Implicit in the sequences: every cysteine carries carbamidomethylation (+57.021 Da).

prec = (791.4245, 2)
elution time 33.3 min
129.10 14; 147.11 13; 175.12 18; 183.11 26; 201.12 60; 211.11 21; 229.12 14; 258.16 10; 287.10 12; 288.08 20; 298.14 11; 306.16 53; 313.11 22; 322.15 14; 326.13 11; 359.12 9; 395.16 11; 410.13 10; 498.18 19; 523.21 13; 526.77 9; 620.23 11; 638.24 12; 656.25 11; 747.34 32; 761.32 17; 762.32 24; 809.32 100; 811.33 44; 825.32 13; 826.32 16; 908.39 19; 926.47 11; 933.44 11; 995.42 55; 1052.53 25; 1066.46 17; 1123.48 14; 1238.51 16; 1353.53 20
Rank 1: IGMLQLHNTADIQK (60%) or another sequence or form (40%)
Observed mass: 1580.834 Da
Ions assigned: [(129.10, "y1-18"), (147.11, "y1"), (926.47, "y8")]

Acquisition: Material from Prevotella intermedia ATCC 25611 = DSM 20706 was analysed. The protease here was trypsin. What were the spectra measured on? Orbitrap Fusion Lumos.